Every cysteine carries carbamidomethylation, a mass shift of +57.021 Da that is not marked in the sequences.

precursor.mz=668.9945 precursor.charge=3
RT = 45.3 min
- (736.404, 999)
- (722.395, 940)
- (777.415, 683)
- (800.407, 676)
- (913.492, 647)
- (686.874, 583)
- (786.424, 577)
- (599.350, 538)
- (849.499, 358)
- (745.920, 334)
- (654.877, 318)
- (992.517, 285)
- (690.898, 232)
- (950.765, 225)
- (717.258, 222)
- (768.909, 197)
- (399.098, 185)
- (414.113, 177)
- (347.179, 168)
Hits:
- DNGM[Oxidation]QAAFQLLHM[Oxidation]VLER (confidence 90%)
Modifications: oxidation on M4 and oxidation on M13
Formula: C85H137N25O27S2
Monoisotopic mass: 2003.9557 Da
Error: +3.0 ppm
Explained intensity: 64%
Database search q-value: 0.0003
Order not shown by the fragments: D1-M4, A7-L10, H12-R17
Assigned peaks: 599.35 = y5-64, 654.88 = y11-64^2, 686.87 = y11^2, 722.40 = y12^2, 777.42 = y13-18^2, 786.42 = y13^2, 800.41 = y6, 849.50 = y7-64, 913.49 = y7

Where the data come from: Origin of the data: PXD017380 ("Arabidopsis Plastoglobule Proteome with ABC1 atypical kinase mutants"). This one is from Arabidopsis thaliana. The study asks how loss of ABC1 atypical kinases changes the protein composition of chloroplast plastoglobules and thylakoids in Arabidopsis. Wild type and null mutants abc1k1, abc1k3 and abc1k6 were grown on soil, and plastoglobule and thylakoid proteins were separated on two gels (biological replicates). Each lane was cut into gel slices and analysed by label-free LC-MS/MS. Thylakoids pelleted from leaf homogenate; plastoglobules released by sonication and floated on sucrose, lyophilized; SDS-PAGE, lanes cut into 7 or 9 slices, in-gel trypsin digestion; label-free nano-LC-MS/MS on Q Exactive. Sample conditions: strain: Col-0; time: 2.5 weeks growth; medium: soil, 16 hour photoperiod. Proteins were cut into peptides with trypsin. Run on Q Exactive.